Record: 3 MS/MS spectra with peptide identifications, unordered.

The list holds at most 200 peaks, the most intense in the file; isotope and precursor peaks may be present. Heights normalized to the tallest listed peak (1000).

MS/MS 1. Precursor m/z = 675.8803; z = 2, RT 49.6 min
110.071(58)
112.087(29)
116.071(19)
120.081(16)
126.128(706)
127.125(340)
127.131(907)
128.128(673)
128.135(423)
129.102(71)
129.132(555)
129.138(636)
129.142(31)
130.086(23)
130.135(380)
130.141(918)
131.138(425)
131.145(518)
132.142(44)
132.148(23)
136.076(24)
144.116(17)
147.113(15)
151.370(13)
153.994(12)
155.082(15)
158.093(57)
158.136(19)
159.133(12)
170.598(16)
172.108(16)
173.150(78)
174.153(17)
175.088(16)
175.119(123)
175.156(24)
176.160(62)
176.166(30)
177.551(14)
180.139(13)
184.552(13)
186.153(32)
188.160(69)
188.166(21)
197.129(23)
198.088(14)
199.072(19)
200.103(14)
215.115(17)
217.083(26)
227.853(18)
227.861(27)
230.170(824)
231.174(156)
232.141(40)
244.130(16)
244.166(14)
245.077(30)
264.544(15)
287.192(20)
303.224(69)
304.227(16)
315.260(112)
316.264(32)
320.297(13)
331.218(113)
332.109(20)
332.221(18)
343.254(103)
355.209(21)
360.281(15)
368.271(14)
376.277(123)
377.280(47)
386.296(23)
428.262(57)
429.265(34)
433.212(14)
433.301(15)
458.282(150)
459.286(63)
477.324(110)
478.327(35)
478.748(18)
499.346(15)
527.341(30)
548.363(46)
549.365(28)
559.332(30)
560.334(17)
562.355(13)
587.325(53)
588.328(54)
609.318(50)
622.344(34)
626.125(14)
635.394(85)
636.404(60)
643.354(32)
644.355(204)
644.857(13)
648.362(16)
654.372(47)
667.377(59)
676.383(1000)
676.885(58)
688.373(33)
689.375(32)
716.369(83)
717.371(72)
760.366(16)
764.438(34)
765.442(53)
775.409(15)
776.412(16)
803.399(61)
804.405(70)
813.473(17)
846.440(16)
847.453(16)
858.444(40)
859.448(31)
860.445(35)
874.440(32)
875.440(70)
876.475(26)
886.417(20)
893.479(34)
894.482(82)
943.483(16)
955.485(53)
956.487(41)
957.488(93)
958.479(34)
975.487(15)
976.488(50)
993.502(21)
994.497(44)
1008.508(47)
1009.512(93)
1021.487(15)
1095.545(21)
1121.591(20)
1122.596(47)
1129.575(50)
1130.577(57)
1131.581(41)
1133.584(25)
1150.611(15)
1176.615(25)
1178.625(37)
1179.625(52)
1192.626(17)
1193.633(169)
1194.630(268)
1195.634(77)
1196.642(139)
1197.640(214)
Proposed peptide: [TMT6plex]-IDEESATK[TMT6plex]
Confidence: near certain, 99%
Could also be: nothing close
Precursor error: +1.2 ppm; Bond coverage: 7 of 7; Observed mass: 1349.746 Da
Annotation: 126.128 reporter, 127.125 reporter, 127.131 reporter, 128.128 reporter, 128.135 reporter, 129.132 reporter, 129.138 reporter, 129.142 reporter, 130.135 reporter, 130.141 reporter, 131.138 reporter, 131.145 reporter, 132.142 reporter+i, 132.148 reporter+i, 230.170 whole tag, 231.174 whole tag+i, 315.260 a1, 316.264 a1+i, 343.254 b1, 376.277 y1, 377.280 y1+i, 458.282 b2, 459.286 b2+i, 477.324 y2, 478.327 y2+i, 548.363 y3, 549.365 y3+i, 559.332 a3, 560.334 a3+i, 587.325 b3, 635.394 y4, 636.404 y4+i, 688.373 a4, 716.369 b4, 717.371 b4+i, 764.438 y5, 775.409 a5, 803.399 b5, 846.440 a6, 874.440 b6, 893.479 y6, 975.487 b7, 1008.508 y7

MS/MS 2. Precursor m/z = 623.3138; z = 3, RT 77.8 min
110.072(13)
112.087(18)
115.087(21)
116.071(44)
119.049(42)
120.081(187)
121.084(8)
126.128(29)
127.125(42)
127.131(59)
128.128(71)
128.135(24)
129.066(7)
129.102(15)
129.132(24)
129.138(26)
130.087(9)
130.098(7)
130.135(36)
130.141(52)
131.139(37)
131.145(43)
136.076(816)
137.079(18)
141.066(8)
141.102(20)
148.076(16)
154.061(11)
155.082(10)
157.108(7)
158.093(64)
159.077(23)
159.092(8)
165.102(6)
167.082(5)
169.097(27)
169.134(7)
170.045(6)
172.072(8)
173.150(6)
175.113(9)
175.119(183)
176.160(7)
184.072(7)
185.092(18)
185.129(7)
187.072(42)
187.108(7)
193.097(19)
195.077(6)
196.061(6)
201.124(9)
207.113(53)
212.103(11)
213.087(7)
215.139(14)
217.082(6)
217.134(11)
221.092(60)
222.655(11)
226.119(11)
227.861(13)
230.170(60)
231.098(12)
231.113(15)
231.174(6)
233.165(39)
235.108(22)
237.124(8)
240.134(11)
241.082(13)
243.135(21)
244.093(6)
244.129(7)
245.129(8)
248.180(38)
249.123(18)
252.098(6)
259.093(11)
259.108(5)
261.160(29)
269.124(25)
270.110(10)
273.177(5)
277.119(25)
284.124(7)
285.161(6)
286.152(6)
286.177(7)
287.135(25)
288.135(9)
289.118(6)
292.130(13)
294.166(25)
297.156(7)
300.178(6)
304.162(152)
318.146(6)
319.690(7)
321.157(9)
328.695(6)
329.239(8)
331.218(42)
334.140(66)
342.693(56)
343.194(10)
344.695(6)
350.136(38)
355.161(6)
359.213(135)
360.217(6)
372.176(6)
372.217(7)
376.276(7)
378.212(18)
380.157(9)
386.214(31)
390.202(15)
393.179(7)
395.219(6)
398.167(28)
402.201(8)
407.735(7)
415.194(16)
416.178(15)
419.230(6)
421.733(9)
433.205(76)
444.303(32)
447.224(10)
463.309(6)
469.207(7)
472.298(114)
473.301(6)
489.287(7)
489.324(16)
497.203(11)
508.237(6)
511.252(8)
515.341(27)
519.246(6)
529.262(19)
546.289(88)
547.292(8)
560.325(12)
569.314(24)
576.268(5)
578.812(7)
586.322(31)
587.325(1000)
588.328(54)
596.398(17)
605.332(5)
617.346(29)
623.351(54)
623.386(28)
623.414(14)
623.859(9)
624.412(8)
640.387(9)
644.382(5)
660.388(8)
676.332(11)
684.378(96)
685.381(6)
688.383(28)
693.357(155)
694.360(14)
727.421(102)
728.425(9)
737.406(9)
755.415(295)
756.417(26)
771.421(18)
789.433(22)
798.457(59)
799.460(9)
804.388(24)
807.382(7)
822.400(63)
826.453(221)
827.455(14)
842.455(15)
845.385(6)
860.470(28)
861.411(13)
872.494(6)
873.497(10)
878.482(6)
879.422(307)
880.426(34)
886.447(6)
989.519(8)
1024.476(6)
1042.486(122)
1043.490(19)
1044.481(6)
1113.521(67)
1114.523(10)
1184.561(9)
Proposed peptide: [TMT6plex]-EIDPAAYGEFLEER
Confidence: near certain, 99%
Could also be: nothing close
Precursor error: -0.4 ppm; Bond coverage: 13 of 13; Protein: Large ribosomal subunit protein uL11m (mRpL11, Q9VFJ2); Observed mass: 1866.920 Da
Annotation: 112.087 imm. R-NH3, 120.081 imm. F, 121.084 imm. F+i, 126.128 reporter, 127.125 reporter, 127.131 reporter, 128.128 reporter, 128.135 reporter, 129.132 reporter, 129.138 reporter, 130.135 reporter, 130.141 reporter, 131.139 reporter, 131.145 reporter, 136.076 imm. Y, 137.079 imm. Y+i, 141.102 internal PA-CO, 157.108 y1-H2O, 158.093 y1-NH3, 159.077 internal GE-CO, 169.097 internal PA, 175.119 y1, 185.092 internal DP-CO, 187.072 internal GE, 193.097 internal YG-CO, 207.113 internal AY-CO, 213.087 internal DP, 215.139 internal LE-CO, 221.092 internal YG, 230.170 whole tag, 231.098 internal EE-CO, 231.174 whole tag+i, 233.165 internal FL-CO, 235.108 internal AY, 240.134 internal PAA, 241.082 internal EE-H2O, 243.135 internal LE, 249.123 internal EF-CO, 259.093 internal EE, 259.108 internal EF-H2O, 261.160 internal FL, 277.119 internal EF, 284.124 internal DPA, 286.152 y2-H2O, 287.135 y2-NH3, 292.130 internal AYG, 304.162 y2, 331.218 a1, 334.140 internal GEF, 350.136 internal YGE, 355.161 internal DPAA, 359.213 b1, 360.217 b1+i, 372.176 internal LEE, 390.202 internal EFL, 415.194 y3-H2O, 416.178 y3-NH3, 433.205 y3, 444.303 a2, 447.224 internal GEFL, 472.298 b2, 473.301 b2+i, 497.203 internal YGEF, 519.246 internal EFLE, 529.262 y4-NH3, 546.289 y4, 547.292 y4+i, 569.314 b3-H2O, 587.325 b3, 588.328 b3+i, 676.332 y5-NH3, 684.378 b4, 685.381 b4+i, 693.357 y5, 694.360 y5+i, 727.421 a5, 728.425 a5+i, 737.406 b5-H2O, 755.415 b5, 756.417 b5+i, 798.457 a6, 799.460 a6+i, 804.388 y6-H2O, 822.400 y6, 826.453 b6, 827.455 b6+i, 861.411 y7-H2O, 879.422 y7, 880.426 y7+i, 989.519 b7, 1024.476 y8-H2O, 1042.486 y8, 1043.490 y8+i, 1113.521 y9, 1114.523 y9+i, 1184.561 y10

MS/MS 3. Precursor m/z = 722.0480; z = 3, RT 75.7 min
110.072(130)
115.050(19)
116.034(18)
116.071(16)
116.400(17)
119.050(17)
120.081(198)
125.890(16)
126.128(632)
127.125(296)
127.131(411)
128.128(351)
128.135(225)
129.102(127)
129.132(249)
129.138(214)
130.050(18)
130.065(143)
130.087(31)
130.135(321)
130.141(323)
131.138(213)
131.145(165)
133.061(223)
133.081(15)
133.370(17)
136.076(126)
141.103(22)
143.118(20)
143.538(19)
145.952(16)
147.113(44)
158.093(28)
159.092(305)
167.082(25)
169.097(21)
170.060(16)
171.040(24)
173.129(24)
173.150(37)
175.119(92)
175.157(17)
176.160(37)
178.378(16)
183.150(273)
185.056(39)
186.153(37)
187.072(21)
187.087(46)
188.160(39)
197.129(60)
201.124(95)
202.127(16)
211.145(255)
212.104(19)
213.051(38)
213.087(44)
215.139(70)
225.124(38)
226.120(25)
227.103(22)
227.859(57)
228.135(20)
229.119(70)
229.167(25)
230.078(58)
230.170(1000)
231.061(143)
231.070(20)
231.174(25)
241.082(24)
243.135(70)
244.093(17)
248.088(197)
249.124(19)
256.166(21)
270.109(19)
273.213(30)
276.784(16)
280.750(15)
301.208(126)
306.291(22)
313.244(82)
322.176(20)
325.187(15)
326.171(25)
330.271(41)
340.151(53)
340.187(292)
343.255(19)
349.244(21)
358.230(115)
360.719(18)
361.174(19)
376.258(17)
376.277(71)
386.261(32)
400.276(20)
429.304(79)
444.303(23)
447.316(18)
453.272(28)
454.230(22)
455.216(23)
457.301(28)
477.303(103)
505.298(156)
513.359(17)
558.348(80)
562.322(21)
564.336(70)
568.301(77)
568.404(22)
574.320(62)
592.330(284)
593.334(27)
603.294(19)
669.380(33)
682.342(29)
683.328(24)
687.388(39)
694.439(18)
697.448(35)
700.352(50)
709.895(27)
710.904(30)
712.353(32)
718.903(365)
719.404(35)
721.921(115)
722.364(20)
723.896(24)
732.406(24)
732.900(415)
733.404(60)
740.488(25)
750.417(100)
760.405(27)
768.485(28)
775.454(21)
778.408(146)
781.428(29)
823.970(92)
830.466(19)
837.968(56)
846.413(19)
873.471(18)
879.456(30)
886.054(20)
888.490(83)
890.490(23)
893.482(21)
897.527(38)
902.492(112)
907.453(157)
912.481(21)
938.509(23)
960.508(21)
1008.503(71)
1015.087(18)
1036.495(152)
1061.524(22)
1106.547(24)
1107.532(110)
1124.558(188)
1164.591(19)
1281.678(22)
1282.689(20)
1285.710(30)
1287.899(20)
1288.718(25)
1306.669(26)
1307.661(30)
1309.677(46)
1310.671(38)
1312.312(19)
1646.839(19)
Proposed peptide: [TMT6plex]-AGFSWEEAK[TMT6plex]PLEIDN
Confidence: near certain, 99%
Could also be: nothing close
Precursor error: -1.5 ppm; Bond coverage: 14 of 14; Observed mass: 2163.122 Da
Annotation: 115.050 y1-H2O, 116.034 y1-NH3, 120.081 imm. F, 126.128 reporter, 127.125 reporter, 127.131 reporter, 128.128 reporter, 128.135 reporter, 129.132 reporter, 129.138 reporter, 130.135 reporter, 130.141 reporter, 131.138 reporter, 131.145 reporter, 133.061 y1, 159.092 imm. W, 230.078 y2-H2O, 230.170 whole tag, 231.061 y2-NH3, 231.174 whole tag+i, 248.088 y2, 273.213 a1, 301.208 b1, 322.176 internal PLE-H2O, 340.187 internal PLE, 358.230 b2, 361.174 y3, 453.272 internal PLEI, 477.303 a3, 505.298 b3, 558.348 internal EAK[TMT6plex], 564.336 a4, 568.301 internal PLEID, 568.404 internal K[TMT6plex]PL, 574.320 b4-H2O, 592.330 b4, 593.334 b4+i, 603.294 y5, 682.342 y6-H2O, 683.328 y6-NH3, 687.388 internal EEAK[TMT6plex], 697.448 internal K[TMT6plex]PLE, 700.352 y6, 723.896 b9-H2O^2, 732.900 b9^2, 733.404 b9^2+i, 750.417 a5, 760.405 b5-H2O, 778.408 b5, 781.428 b10^2, 837.968 b11^2, 879.456 a6, 893.482 b12-H2O^2, 902.492 b12^2, 907.453 b6, 1008.503 a7, 1036.495 b7, 1107.532 b8

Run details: Sample species: Drosophila melanogaster. Sample details: extract: iPOND streptavidin pull-down of EdU-labelled nascent chromatin; multiplexed conditions: EdU pulse and thymidine chase replicates. The proteins underwent trypsin digestion. Spectra were acquired by HCD fragmentation.